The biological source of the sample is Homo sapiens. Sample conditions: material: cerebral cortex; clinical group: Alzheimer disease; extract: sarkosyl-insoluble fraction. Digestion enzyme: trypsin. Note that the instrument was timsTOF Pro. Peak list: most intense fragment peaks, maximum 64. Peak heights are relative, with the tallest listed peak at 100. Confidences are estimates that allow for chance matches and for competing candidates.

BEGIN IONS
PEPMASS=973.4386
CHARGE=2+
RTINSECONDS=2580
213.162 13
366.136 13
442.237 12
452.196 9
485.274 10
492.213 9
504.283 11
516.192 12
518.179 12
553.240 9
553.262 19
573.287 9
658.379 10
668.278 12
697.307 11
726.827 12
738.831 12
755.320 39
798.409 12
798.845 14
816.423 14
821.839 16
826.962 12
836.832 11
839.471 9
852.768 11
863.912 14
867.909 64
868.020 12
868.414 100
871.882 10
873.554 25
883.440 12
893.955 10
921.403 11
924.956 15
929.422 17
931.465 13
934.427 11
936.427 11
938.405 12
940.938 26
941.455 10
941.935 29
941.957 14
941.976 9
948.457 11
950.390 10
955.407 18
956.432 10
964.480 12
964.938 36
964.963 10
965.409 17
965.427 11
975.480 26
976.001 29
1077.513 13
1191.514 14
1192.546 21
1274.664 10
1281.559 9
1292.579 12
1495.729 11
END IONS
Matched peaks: y3 = 452.20 | y4 = 553.24 | y6 = 755.32 | b4 = 442.24 | b7 = 798.41 | b10 = 1191.51 | b12++ = 697.31 | b13-H2O++ = 738.83
Proposed peptide: LAEQAERYDDMATC[Propionamide]MK
Probability: 0.90
Calculated monoisotopic mass: 1944.8380 Da | Explained intensity: 11% | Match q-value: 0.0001 | Protein: 14-3-3 protein theta (YWHAQ, P27348) | Position in protein: 12-27 | Precursor neutral mass: 1944.863 Da